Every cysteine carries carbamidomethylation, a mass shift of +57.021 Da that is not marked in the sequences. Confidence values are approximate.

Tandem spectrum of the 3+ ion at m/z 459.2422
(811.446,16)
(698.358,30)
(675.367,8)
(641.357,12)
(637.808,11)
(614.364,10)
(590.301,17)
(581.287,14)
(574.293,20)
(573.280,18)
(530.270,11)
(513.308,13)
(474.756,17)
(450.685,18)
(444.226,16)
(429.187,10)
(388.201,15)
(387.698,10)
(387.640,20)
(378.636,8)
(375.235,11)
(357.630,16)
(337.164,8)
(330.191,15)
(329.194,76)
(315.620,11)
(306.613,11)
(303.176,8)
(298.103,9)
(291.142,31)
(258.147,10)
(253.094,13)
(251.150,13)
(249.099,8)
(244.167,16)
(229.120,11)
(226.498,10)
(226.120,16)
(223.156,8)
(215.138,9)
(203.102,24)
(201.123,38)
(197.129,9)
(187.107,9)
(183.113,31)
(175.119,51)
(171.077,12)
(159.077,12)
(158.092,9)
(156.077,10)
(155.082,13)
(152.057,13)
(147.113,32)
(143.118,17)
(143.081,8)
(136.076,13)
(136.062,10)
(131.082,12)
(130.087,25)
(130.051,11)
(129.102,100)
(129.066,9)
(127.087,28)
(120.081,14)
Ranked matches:
* EVAQHLGEHTVR (99%)
Calculated mass: 1374.7004 Da; Precursor mass error: +3.2 ppm; Intensity explained: 19%; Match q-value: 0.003; Measured neutral mass: 1374.705 Da; Peptide ends: one end was not made by the enzyme
Annotation: [(175.119, "y1"), (201.123, "a2"), (698.358, "y6"), (574.293, "y10++"), (474.756, "y8++"), (811.446, "y7"), (229.120, "b2"), (375.235, "y3"), (530.270, "y9-NH3++"), (158.092, "y1-NH3")]

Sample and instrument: Sampled organism(s): Sporothrix sp. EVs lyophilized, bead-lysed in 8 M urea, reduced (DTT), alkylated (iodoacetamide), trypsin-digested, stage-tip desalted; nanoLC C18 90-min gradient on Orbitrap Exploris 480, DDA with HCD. Peptides were generated by digestion with trypsin. Instrument used: Orbitrap Exploris 480. Fragmentation used: HCD.